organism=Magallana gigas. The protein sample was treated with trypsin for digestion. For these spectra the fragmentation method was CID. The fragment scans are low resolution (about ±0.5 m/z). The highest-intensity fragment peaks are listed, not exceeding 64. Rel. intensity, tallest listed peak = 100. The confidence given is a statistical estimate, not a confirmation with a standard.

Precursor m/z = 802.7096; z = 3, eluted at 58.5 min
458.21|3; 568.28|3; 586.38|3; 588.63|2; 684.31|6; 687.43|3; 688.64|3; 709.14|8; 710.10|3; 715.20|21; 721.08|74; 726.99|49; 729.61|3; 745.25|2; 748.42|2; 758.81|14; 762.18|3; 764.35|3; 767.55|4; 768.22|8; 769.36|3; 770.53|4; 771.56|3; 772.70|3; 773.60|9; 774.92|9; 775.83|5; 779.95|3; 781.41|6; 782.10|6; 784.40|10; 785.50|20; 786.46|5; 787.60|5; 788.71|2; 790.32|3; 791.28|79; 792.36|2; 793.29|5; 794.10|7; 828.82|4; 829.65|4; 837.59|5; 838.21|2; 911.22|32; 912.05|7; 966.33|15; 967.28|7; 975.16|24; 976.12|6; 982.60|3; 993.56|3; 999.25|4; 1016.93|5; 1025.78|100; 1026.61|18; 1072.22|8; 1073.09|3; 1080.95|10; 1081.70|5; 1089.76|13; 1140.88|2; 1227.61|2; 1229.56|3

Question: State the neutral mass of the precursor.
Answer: 2405.107 Da, from (m/z − 1.00728) × 3.

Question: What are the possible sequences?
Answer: DLQTQM[Oxidation]QELQEDLDAEKEAR
Conf.: confident, 99%

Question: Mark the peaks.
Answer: 709.14 = y12^2, 773.60 = y13^2, 837.59 = y14^2, 911.22 = y15^2, 975.16 = y16^2, 1025.78 = y17^2, 1089.76 = y18^2, 726.99 = y18^3, 458.21 = b4, 586.38 = b5, 568.28 = b5-18, 715.20 = b6-18, 966.33 = y16-18^2 or y16-17^2

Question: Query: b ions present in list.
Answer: b4 and b5.